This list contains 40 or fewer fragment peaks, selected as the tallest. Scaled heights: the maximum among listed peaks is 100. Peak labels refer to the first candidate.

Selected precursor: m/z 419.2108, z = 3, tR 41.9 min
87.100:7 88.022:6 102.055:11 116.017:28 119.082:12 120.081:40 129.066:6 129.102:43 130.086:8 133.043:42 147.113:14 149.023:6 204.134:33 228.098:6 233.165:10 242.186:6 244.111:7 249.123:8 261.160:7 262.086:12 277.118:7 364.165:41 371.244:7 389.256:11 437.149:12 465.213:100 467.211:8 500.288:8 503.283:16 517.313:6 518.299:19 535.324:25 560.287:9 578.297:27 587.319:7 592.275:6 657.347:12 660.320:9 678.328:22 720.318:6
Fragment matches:
102.055 immonium E
120.081 immonium F
129.102 y1-H2O
130.086 y1-NH3
133.043 immonium C(cam)
147.113 y1
204.134 y2
233.165 int. LF-CO
242.186 b2
249.123 int. FE-CO
261.160 int. LF
262.086 int. TC(cam)
277.118 int. FE
364.165 y3
371.244 b3-H2O
389.256 b3
437.149 int. FEC(cam)
465.213 y4
500.288 b4-H2O
518.299 b4
560.287 y5-H2O
578.297 y5
660.320 b5-H2O
678.328 b5
720.318 y6-H2O
Leading candidate: KLFEC(cam)LTC(cam)GK, 99%
Formula: C54H90N14O16S2
Error: +0.4 ppm
Bond coverage: 8 of 9
From protein: Zinc finger protein 263 (ZNF263, O14978)
Residues: 573-582
Protein's organism: Homo sapiens
Neutral mass: 1254.611 Da
Residues the ladder does not order: K1-L2

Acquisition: In terms of species, the sample is from Homo sapiens. Recorded for this sample: strain: U2OS; treatment: hydroxyurea; time: 24 h; extract: His10-SUMO-2 conjugate purification (denaturing). Proteins were proteolysed with trypsin. Fragmentation | HCD.